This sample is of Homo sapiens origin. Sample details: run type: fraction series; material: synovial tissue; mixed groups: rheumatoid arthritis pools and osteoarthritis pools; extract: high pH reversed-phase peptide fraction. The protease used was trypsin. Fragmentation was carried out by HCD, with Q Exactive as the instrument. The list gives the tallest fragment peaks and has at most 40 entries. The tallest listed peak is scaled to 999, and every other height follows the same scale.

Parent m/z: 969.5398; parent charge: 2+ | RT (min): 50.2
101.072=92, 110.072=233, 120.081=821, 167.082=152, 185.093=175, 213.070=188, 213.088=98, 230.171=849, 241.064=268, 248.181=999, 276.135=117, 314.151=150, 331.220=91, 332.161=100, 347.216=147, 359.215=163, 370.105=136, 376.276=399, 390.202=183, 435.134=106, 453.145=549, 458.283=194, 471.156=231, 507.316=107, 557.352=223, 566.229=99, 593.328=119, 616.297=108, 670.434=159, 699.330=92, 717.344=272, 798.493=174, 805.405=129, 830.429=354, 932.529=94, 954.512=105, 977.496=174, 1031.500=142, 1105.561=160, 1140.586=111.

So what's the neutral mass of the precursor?
M = (m/z − 1.00728) × 2 = 1937.065 Da.

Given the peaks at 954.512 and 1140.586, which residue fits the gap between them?
Gap of 186.074 observed, consistent with residue mass 186.079 for tryptophan (W).

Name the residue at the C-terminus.
Lysine, symbol K.

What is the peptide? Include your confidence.
1) [TMT6plex]-EVVLQWFTENSK[TMT6plex] | 0.99

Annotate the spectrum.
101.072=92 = Imm-Q, 110.072=233 = unknown, 120.081=821 = Imm-F, 167.082=152 = unknown, 185.093=175 = unknown, 213.070=188 = unknown, 213.088=98 = unknown, 230.171=849 = cleaved tag, 241.064=268 = unknown, 248.181=999 = unknown, 276.135=117 = unknown, 314.151=150 = unknown, 331.220=91 = a1, 332.161=100 = unknown, 347.216=147 = unknown, 359.215=163 = b1, 370.105=136 = unknown, 376.276=399 = y1, 390.202=183 = unknown, 435.134=106 = unknown, 453.145=549 = unknown, 458.283=194 = b2, 471.156=231 = unknown, 507.316=107 = unknown, 557.352=223 = b3, 566.229=99 = unknown, 593.328=119 = unknown, 616.297=108 = unknown, 670.434=159 = b4, 699.330=92 = unknown, 717.344=272 = unknown, 798.493=174 = b5, 805.405=129 = unknown, 830.429=354 = unknown, 932.529=94 = unknown, 954.512=105 = y6, 977.496=174 = unknown, 1031.500=142 = unknown, 1105.561=160 = unknown, 1140.586=111 = y7.

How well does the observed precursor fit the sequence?
Theory gives m/z 969.5405; the error is then -0.7 ppm.

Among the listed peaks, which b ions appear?
b1, b2, b3, b4 and b5.